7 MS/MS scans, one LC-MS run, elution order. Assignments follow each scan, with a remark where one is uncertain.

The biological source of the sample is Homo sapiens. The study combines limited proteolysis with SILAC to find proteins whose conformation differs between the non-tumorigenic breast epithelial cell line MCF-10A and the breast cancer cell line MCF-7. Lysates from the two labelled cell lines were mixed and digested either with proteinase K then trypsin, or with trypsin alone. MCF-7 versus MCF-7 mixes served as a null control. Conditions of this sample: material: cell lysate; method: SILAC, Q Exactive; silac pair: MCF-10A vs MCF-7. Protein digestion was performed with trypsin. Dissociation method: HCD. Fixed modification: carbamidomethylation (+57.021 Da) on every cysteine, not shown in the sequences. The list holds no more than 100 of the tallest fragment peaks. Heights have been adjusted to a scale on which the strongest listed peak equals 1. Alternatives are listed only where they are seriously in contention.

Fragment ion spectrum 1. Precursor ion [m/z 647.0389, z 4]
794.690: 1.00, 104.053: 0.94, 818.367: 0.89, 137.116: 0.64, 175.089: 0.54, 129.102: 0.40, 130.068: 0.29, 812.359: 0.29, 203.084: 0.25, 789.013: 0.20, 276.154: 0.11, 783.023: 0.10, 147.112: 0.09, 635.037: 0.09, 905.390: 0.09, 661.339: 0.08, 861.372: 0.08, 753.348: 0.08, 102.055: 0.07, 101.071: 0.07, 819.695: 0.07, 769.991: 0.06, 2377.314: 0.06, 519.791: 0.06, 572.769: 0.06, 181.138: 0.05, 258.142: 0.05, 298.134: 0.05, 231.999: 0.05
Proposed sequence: MASEREGSGSSGTGEQKEDQKEEK at M+1
Reliability: probable
Calculated monoisotopic mass: 2583.1355 Da; Protein match: Stress-70 protein, mitochondrial (HSPA9, P38646); Species: Homo sapiens; Neutral mass: 2584.126 Da (M+1 peak)
Peaks accounted for: y1 = 147.112; y2 = 276.154; y13^2+ = 753.348; y22^3+ = 794.690; y23^3+ = 818.367; b2 = 203.084; y1-H2O = 129.102; y2-H2O = 258.142; y2-NH3^2+ = 130.068; y9-NH3^2+ = 572.769; a2 = 175.089; immonium Q = 101.071; immonium E = 102.055; immonium M = 104.053

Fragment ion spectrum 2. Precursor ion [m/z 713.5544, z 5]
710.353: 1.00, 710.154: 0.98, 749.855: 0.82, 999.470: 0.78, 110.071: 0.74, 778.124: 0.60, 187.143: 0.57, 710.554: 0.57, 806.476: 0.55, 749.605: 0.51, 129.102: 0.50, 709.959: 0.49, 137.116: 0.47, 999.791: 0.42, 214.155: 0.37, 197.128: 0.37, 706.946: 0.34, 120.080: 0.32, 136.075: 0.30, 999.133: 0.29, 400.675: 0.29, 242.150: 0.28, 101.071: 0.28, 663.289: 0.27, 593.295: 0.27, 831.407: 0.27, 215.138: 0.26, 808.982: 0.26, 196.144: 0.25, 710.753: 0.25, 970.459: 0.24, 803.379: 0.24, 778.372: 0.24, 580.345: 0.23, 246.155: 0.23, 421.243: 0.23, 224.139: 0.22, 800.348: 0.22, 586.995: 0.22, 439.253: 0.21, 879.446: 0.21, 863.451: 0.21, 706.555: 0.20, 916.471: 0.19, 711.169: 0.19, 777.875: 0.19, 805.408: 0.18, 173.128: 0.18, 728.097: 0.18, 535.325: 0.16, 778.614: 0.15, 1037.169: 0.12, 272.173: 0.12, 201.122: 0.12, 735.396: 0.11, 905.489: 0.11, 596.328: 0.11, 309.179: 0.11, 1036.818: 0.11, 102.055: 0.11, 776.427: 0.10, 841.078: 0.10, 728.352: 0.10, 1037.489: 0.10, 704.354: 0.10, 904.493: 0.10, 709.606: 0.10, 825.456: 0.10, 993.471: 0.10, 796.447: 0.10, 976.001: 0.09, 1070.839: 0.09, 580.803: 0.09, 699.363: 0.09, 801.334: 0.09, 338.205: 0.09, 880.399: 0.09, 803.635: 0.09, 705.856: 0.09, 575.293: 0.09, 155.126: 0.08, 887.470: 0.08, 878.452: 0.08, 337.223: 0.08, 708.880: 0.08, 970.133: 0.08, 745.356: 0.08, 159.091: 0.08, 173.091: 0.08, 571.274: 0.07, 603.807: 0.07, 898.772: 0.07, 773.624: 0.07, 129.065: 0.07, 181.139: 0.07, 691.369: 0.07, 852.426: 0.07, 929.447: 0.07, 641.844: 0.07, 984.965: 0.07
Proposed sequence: QLLTLSSELSQARDENKRTHN(deam)DIIHNENMR
Reliability: possible
Other candidates: QLLTLSSELSQARDEN(deam)KRTHNDIIHNENMR [unlikely]; QLLTLSSELSQ(deam)ARDENKRTHNDIIHNENMR [unlikely]
The doubt is over which residue is modified.
Protein match: Ezrin (EZR, P15311); Species: Homo sapiens; Neutral mass: 3562.736 Da
Peaks accounted for (top candidate): y5 = 663.289; y6 = 800.348; y6^2+ = 400.675; y9^2+ = 571.274; y20^3+ = 831.407; y24^3+ = 970.133; y25^3+ = 999.133; y26^3+ = 1036.818; b2 = 242.150; b2-H2O = 224.139; b3-H2O = 337.223; b3-NH3 = 338.205; b4-NH3 = 439.253; a1 = 101.071; a2 = 214.155; p-H2O^5+ = 709.959; p-NH3^5+ = 710.154; immonium E = 102.055; immonium H = 110.071; p-NH3^5+ M+1 = 710.353; p-NH3^5+ M+2 = 710.554; p-NH3^5+ M+3 = 710.753; y24^3+ M+1 = 970.459; y25^3+ M+1 = 999.470

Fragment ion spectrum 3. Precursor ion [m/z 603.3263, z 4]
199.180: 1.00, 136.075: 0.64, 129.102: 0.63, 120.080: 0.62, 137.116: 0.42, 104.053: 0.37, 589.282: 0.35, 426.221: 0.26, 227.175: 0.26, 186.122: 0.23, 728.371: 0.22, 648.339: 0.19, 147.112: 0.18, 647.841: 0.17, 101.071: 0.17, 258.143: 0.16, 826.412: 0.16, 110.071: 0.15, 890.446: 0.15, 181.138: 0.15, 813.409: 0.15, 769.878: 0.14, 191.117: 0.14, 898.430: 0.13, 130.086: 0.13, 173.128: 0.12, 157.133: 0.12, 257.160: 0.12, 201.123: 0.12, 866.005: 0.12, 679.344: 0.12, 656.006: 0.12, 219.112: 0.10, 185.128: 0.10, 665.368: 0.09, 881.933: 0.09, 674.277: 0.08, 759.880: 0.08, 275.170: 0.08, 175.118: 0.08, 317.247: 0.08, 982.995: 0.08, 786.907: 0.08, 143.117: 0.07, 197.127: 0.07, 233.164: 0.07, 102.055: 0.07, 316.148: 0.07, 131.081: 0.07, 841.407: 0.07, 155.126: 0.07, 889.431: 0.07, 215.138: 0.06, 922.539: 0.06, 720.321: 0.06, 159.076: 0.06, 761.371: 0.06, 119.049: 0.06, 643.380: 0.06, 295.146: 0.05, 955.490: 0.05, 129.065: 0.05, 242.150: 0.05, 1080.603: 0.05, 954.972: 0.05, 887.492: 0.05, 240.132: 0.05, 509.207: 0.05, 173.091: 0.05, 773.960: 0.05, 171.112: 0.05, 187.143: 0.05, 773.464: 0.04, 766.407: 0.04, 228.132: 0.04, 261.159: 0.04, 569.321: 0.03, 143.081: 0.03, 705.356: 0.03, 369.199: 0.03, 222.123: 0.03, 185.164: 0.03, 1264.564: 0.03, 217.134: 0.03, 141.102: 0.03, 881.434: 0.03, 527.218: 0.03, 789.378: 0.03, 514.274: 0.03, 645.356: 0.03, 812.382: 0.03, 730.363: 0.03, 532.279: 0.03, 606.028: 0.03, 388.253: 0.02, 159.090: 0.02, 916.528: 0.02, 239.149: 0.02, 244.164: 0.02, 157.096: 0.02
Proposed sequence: LIFAGKQLEDGRTLSDYNIQK at M+1
Reliability: probable
Calculated monoisotopic mass: 2408.2700 Da; Neutral mass: 2409.276 Da (M+1 peak)
Peaks accounted for: y1 = 147.112; y2 = 275.170; y3 = 388.253; y5 = 665.368; y11^2+ = 647.841; y12^2+ = 705.356; y13^2+ = 769.878; y14^2+ = 826.412; y15^2+ = 890.446; y17^2+ = 982.995; y18^3+ = 679.344; y19^3+ = 728.371; b2 = 227.175; y1-H2O = 129.102; y1-NH3 = 130.086; y2-H2O = 257.160; y2-NH3 = 258.143; y5-NH3 = 648.339; y9-H2O^2+ = 532.279; y13-NH3^2+ = 761.371; y15-H2O^2+ = 881.434; y15-NH3^2+ = 881.933; a2 = 199.180; AG internal = 129.065; LS-CO internal = 173.128; GK internal = 186.122; TL-CO internal = 187.143; FA-CO internal = 191.117; TL-H2O internal = 197.127; LS internal = 201.123; TL internal = 215.138; FA internal = 219.112; NI internal = 228.132; IF-CO internal = 233.164; QL internal = 242.150; IF internal = 261.159; LSD internal = 316.148; immonium Q = 101.071; immonium E = 102.055; immonium F = 120.080; immonium Y = 136.075

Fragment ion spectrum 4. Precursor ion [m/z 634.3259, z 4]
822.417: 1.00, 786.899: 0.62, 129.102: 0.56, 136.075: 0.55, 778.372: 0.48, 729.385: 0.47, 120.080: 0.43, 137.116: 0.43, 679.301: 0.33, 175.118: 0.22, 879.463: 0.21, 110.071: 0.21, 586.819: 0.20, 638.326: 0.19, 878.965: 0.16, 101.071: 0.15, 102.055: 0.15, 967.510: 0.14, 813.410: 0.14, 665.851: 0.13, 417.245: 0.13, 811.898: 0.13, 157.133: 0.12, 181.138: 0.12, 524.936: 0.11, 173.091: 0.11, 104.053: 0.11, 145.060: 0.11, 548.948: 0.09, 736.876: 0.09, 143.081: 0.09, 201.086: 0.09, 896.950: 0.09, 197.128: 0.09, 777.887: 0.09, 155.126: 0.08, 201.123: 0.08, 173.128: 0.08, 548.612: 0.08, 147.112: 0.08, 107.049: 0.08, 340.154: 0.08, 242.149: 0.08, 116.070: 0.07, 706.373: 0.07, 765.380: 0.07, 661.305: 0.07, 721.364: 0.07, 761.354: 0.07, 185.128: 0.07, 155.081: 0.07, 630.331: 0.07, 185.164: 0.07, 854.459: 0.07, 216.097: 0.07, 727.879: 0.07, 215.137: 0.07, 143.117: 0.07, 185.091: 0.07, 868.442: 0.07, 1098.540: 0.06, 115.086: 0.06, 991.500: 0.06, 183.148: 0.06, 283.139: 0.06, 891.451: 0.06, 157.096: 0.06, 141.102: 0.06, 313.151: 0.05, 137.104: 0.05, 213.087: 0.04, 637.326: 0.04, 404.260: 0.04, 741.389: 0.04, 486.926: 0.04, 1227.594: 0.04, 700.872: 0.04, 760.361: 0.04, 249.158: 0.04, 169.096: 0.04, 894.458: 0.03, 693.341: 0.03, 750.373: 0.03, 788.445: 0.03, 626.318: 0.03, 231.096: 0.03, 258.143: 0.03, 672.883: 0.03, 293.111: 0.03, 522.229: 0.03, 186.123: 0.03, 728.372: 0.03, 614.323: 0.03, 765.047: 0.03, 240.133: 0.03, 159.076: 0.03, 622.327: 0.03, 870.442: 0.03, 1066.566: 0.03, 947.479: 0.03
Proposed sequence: DGKYSQVLAN(deam)GLDNKLREDLER
Reliability: probable
Calculated monoisotopic mass: 2533.2772 Da; Protein match: Small ribosomal subunit protein uS13 (RPS18, P62269); Species: Homo sapiens; Neutral mass: 2533.274 Da
Peaks accounted for: y1 = 175.118; y3 = 417.245; y5 = 661.305; y9^2+ = 586.819; y11^2+ = 700.872; y12^2+ = 729.385; y13^2+ = 786.899; y13^3+ = 524.936; y14^2+ = 822.417; y14^3+ = 548.612; y15^2+ = 878.965; b6 = 679.301; b6^2+ = 340.154; b7 = 778.372; b8 = 891.451; y13-H2O^2+ = 777.887; y14-H2O^2+ = 813.410; y15-NH3^2+ = 870.442; b3-H2O = 283.139; b7-H2O = 760.361; b7-NH3 = 761.354; a2 = 145.060; a7 = 750.373; LA-CO internal = 157.133; LA internal = 185.128; GK internal = 186.123; SQ internal = 216.097; immonium Q = 101.071; immonium E = 102.055; immonium Y = 136.075; y14^3+ M+1 = 548.948; y15^2+ M+1 = 879.463

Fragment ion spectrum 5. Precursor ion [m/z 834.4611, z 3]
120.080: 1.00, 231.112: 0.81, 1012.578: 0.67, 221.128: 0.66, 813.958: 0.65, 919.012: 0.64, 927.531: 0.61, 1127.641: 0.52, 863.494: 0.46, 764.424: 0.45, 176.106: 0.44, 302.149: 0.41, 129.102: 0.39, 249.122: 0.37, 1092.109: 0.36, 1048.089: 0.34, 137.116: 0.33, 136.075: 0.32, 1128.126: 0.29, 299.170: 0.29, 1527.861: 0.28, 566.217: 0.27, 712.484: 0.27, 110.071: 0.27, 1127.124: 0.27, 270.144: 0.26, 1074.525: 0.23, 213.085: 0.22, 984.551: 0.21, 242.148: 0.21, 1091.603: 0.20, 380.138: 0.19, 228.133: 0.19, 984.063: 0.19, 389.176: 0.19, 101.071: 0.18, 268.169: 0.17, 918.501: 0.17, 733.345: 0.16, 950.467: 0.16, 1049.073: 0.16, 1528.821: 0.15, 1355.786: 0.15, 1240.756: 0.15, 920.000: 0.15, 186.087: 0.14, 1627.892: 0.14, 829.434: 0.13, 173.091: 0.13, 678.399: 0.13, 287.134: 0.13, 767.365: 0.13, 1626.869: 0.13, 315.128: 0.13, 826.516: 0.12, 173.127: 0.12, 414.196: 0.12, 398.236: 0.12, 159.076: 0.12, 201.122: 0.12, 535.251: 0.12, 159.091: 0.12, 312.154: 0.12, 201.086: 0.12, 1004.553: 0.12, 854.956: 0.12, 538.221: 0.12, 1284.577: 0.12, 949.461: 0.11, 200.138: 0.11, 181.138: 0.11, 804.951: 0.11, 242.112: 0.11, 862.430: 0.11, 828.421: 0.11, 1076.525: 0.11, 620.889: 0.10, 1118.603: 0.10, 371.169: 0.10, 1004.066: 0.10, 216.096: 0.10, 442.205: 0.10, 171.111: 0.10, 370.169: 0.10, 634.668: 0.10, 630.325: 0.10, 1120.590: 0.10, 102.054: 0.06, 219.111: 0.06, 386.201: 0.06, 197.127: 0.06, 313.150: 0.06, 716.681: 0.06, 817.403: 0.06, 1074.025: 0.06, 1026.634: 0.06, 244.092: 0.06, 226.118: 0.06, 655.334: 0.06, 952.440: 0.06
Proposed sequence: FTASAGIQVVGDDLTVTNPKRIAK
Reliability: confident
Calculated monoisotopic mass: 2500.3649 Da; Protein match: Alpha-enolase (ENO1, P06733); Species: Homo sapiens; Neutral mass: 2500.361 Da
Peaks accounted for: y6 = 712.484; y7 = 826.516; y9 = 1026.634; y11 = 1240.756; y11^2+ = 620.889; y12 = 1355.786; y12^2+ = 678.399; y14 = 1527.861; y14^2+ = 764.424; y15^2+ = 813.958; y16^2+ = 863.494; y17^2+ = 927.531; y18^2+ = 984.063; y19^2+ = 1012.578; y20^2+ = 1048.089; y21^2+ = 1091.603; y22^2+ = 1127.124; b2 = 249.122; b6 = 535.251; y1-H2O = 129.102; y2-H2O = 200.138; y2-NH3 = 201.122; y15-H2O^2+ = 804.951; y17-H2O^2+ = 918.501; y17-NH3^2+ = 919.012; y19-NH3^2+ = 1004.066; y22-NH3^2+ = 1118.603; b2-H2O = 231.112; b3-H2O = 302.149; b4-H2O = 389.176; b7-H2O = 630.325; a2 = 221.128; AS internal = 159.076; GI internal = 171.111; TA internal = 173.091; TN internal = 216.096; QV internal = 228.133; IQ internal = 242.148; ASAG internal = 287.134; GIQ internal = 299.170; TNP internal = 313.150; GIQV internal = 398.236; immonium Q = 101.071; immonium F = 120.080; y21^2+ M+1 = 1092.109

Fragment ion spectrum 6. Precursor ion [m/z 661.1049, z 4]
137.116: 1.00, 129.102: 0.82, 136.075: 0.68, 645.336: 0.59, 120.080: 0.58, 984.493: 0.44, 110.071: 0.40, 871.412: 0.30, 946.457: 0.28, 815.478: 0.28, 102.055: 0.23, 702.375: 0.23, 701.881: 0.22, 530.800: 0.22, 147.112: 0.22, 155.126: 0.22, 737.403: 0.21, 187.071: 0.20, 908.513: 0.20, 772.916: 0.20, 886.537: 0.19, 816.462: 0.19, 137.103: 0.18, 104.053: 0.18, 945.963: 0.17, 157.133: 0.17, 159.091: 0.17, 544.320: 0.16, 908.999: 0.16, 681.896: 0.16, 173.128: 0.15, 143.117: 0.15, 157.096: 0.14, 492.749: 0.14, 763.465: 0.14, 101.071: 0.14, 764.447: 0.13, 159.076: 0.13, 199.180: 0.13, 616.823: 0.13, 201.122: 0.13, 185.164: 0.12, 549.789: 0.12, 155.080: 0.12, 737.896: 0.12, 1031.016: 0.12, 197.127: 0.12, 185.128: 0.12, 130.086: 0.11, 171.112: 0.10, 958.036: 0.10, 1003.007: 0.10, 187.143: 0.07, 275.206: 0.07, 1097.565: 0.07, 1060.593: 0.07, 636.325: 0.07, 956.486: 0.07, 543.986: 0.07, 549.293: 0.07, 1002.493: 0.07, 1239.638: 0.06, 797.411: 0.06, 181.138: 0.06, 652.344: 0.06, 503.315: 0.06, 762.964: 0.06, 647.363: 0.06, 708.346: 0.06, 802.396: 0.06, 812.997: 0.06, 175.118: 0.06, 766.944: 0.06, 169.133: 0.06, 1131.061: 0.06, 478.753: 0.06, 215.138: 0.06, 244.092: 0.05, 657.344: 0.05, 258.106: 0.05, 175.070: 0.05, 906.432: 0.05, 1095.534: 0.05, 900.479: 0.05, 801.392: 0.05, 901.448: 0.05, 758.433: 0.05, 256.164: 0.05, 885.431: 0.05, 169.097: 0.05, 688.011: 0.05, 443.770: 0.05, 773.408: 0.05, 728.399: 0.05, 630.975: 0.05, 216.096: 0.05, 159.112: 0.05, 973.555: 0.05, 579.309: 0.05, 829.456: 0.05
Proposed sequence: MRYVASYLLAALGGN(deam)SSPSAKDIKK
Reliability: confident
Calculated monoisotopic mass: 2640.3945 Da; Protein match: Large ribosomal subunit protein P2 (RPLP2, P05387); Species: Homo sapiens; Neutral mass: 2640.390 Da
Peaks accounted for: y1 = 147.112; y2 = 275.206; y4 = 503.315; y8 = 886.537; y8^2+ = 443.770; y9 = 973.555; y10 = 1060.593; y10^2+ = 530.800; y12^2+ = 616.823; y13^2+ = 645.336; y14^2+ = 701.881; y15^2+ = 737.403; y16^2+ = 772.916; y17^2+ = 829.456; b6 = 708.346; b7 = 871.412; b8 = 984.493; b8^2+ = 492.749; b9 = 1097.565; b9^2+ = 549.293; b11 = 1239.638; y1-H2O = 129.102; y1-NH3 = 130.086; y11-H2O^2+ = 579.309; y13-H2O^2+ = 636.325; y15-H2O^2+ = 728.399; LAA internal = 256.164; immonium M = 104.053; immonium Y = 136.075

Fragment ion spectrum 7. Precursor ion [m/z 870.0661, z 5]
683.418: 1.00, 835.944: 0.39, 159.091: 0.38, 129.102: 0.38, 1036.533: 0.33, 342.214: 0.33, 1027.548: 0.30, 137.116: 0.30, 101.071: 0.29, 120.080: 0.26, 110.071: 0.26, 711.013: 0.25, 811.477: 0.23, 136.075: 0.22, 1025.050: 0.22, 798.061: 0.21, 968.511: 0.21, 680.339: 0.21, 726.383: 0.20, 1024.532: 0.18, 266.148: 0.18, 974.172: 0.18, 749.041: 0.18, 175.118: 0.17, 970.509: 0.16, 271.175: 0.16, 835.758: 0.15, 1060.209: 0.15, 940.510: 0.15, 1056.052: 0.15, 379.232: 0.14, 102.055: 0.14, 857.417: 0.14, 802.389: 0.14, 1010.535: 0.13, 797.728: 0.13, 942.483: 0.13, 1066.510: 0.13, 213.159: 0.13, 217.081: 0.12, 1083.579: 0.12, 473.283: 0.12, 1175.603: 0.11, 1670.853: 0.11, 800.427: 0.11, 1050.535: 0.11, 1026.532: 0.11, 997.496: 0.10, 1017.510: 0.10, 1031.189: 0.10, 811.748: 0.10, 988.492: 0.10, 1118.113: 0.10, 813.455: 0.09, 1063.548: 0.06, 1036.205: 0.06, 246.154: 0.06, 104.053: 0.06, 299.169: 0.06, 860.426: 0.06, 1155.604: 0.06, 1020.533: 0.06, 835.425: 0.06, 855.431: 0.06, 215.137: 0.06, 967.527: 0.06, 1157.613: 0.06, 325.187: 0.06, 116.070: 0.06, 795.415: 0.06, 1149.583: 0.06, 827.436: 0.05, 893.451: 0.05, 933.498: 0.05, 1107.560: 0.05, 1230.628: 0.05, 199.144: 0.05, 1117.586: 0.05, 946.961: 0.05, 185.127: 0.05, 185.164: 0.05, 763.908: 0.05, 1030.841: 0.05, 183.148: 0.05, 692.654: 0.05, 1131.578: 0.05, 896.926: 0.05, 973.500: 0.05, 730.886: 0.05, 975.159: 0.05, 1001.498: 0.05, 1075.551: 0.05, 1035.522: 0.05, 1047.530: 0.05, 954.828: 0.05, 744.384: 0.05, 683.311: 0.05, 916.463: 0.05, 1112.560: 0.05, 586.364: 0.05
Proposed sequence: KINELTGIKESDTGLAPPALWDLAADKQTLQSEQPLQVAR at M+1
Reliability: probable
Calculated monoisotopic mass: 4344.2965 Da; Protein match: 26S proteasome regulatory subunit 7 (PSMC2, P35998); Species: Homo sapiens; Neutral mass: 4345.294 Da (M+1 peak)
Peaks accounted for: y1 = 175.118; y2 = 246.154; y4 = 473.283; y5 = 586.364; y6 = 683.418; y6^2+ = 342.214; y7 = 811.477; y8 = 940.510; y9 = 1027.548; y10 = 1155.604; y14^2+ = 813.455; y19^2+ = 1056.052; b15^2+ = 800.427; b16 = 1670.853; b16^2+ = 835.944; b19^2+ = 968.511; b20^2+ = 1025.050; b21^2+ = 1118.113; b22^2+ = 1175.603; b29^3+ = 1026.532; y9-NH3 = 1010.535; y17-NH3^2+ = 933.498; y19-NH3^2+ = 1047.530; b16-NH3^2+ = 827.436; APP internal = 266.148; QVA internal = 299.169; LAPP internal = 379.232; PPALWD internal = 680.339; immonium Q = 101.071; immonium E = 102.055; immonium W = 159.091